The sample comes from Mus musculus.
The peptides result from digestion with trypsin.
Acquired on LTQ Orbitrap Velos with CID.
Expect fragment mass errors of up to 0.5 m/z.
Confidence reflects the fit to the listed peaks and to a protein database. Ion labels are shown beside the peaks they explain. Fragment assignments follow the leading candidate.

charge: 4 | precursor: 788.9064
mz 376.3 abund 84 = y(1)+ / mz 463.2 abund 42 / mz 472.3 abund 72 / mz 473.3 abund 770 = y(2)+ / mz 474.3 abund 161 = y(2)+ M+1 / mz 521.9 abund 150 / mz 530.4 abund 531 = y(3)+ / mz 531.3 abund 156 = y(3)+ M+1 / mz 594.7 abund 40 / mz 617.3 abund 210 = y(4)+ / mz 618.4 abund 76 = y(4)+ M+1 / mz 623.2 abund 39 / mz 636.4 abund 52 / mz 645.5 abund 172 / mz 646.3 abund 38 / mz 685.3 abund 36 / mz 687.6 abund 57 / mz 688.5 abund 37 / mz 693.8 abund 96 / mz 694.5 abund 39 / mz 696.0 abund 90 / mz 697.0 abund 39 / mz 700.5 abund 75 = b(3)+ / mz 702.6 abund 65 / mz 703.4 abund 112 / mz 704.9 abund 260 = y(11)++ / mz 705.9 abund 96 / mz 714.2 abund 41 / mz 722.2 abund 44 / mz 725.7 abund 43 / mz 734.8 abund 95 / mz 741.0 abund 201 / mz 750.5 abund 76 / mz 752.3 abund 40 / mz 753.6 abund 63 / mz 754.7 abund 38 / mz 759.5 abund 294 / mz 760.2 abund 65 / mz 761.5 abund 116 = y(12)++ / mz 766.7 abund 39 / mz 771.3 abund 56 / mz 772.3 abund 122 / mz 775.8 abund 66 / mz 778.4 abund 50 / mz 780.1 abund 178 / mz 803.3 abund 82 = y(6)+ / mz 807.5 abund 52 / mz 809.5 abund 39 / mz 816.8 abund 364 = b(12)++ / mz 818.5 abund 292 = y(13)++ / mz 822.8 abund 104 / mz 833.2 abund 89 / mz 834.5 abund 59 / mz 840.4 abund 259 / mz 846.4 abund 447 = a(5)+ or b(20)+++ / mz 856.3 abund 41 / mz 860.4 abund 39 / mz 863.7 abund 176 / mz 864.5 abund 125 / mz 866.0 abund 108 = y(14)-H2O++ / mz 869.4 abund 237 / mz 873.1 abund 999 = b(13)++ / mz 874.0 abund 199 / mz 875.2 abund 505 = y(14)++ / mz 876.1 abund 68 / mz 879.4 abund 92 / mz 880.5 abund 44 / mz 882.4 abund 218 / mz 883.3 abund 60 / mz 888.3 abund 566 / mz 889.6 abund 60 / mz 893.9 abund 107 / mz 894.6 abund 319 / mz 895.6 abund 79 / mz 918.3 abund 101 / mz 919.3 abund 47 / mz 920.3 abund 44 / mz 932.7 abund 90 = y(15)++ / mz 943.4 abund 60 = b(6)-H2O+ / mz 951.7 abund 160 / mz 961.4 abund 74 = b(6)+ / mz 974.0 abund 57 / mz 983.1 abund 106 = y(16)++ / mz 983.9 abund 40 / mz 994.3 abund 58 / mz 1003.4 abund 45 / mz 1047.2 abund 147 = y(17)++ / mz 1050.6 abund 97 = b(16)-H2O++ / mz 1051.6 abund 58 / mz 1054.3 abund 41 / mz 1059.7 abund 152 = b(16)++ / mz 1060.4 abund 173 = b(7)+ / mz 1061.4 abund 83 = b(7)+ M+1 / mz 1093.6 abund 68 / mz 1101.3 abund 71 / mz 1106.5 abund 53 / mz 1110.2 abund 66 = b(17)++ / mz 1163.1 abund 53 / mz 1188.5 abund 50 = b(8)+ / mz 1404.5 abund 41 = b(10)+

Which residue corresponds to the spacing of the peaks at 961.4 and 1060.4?
A residue mass of 99.1, that of valine (V), matches the observed gap of 99.0.

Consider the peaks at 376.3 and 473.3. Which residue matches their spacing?
Spacing 97.0 -> proline (P), residue mass 97.1.

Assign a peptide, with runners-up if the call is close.
[+229.1629]-C[+125.0477]ELSSSVQTDINLPYLTMDASGPK[+229.1629] (prob. 99%)

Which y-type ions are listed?
y1, y2, y3, y4, y6, y11, y12, y13, y14, y15, y16 and y17.

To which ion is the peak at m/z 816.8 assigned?
The ion b(12)++ accounts for m/z 816.8: the first 12 residues (CELSSSVQTDIN), charge 2+.

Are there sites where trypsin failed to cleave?
There are none.